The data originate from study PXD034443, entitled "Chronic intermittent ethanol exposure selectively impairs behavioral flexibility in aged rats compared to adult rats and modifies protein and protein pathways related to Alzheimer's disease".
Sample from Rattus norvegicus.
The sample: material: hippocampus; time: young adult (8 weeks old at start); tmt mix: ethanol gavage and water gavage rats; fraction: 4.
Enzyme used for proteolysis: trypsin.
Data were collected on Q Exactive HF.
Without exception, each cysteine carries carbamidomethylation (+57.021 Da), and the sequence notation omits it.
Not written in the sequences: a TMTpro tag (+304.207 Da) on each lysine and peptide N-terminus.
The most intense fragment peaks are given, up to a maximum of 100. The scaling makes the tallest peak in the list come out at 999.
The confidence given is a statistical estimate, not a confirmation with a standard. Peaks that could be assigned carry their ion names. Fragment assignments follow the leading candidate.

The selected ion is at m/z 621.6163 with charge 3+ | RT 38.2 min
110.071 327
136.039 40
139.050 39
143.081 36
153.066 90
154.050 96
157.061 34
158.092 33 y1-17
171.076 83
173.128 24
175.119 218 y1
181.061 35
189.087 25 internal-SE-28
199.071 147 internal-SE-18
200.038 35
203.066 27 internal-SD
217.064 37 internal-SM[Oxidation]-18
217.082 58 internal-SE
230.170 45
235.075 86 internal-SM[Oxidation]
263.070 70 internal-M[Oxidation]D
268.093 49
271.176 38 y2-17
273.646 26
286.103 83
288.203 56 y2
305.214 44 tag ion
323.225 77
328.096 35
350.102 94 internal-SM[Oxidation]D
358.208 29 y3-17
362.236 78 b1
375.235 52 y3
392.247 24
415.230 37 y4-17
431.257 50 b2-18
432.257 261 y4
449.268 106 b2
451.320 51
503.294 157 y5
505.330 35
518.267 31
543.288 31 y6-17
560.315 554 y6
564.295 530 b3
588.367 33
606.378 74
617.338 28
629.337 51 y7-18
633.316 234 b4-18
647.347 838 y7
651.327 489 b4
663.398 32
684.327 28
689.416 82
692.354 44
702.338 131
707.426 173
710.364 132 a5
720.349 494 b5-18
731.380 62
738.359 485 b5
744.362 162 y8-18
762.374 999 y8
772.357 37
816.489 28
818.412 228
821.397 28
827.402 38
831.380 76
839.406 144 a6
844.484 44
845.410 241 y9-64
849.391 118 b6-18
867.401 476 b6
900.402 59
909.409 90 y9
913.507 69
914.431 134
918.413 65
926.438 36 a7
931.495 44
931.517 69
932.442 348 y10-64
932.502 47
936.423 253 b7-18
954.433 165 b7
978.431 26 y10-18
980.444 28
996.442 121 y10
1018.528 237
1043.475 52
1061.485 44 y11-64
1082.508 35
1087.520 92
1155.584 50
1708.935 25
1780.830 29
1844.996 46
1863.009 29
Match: GSDSSESM[Oxidation]DSGAGSIR
Estimated probability: 99%
Alternatives: nothing close
PTMs: oxidation on M8 | Precursor mass error: -0.7 ppm | Backbone bonds with an ion: 15 of 15 | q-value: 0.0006 | Measured neutral mass: 1861.827 Da | Termini: one end was not made by the enzyme | Order taken from the database: none